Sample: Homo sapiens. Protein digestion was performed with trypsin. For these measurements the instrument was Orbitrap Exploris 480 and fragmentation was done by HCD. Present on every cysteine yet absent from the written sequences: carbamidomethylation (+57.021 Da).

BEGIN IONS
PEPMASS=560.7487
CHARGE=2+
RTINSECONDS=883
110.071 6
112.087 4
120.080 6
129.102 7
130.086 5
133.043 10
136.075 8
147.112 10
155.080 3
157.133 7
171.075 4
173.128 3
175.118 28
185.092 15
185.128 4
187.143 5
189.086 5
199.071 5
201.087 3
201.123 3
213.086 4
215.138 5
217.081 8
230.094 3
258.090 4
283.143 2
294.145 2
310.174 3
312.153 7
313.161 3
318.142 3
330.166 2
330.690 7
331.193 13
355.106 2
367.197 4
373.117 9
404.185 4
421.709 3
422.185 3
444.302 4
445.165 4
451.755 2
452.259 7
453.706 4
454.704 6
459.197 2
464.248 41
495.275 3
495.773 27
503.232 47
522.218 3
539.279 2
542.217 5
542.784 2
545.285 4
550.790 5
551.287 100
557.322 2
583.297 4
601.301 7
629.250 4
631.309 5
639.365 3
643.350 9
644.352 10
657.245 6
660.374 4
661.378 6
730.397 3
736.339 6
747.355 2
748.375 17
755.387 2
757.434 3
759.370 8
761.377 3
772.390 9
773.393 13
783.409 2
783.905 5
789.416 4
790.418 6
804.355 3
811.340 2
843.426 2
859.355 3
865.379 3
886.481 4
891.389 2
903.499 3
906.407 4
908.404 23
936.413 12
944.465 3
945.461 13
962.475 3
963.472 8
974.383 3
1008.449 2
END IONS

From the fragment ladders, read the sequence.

With a charge of 2+, the precursor at m/z 560.7487 amounts to 1119.483 Da as a neutral molecule.

Take water plus a proton (19.018) as the start and read the y series from the C-terminus:
y1 147.112: +128.094 = K
y2 310.174: +163.062 = Y
y3 367.197: +57.023 = G
y4 464.248: +97.051 = P
y5 601.301: +137.053 = H
y6 748.375: +147.074 = F
y7 908.404: +160.029 = C(+57.02)
Delta (MH+ - last y): 212.09 = a gap (could be D + P, in either order)

b series, N-terminal residue first, counted from a proton (1.007):
b2 213.086: +212.079 = a gap (could be D + P, in either order)
b3 373.117: +160.031 = C(+57.02)
b5 657.245: +284.128 = a gap (could be F + H, in either order)
b? 974.383: +317.138 = a gap (could be M + W, in either order)
Delta (MH+ - H2O - last b): 128.10 = K

These singly charged ions give only part of the sequence: <gap 212.079>CFHPGYK.

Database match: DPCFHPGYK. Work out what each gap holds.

212.079 Da is DP, whose residues add up to 212.080.
Total: 1119.481 Da calculated, 1119.483 Da from the precursor.

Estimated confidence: 0.90
Fragment assignments:
mz,ion
110.071,immonium H
120.080,immonium F
129.102,y1-H2O
130.086,y1-NH3
133.043,immonium C(cam)
136.075,immonium Y
147.112,y1
185.092,a2
213.086,b2
310.174,y2
318.142,int PGY
355.106,b3-H2O
367.197,y3
373.117,b3
445.165,int CFH
454.704,y7++
464.248,y4
503.232,y8++
542.217,int PCFH
601.301,y5
629.250,a5
657.245,b5
748.375,y6
908.404,y7
974.383,b8
Probably co-isolated: ESIESEIRR (2+, m/z 559.79): y1 175.118, b2 217.081, b3 330.166, y3 444.302, y5 660.374, y6 789.416, b8 944.465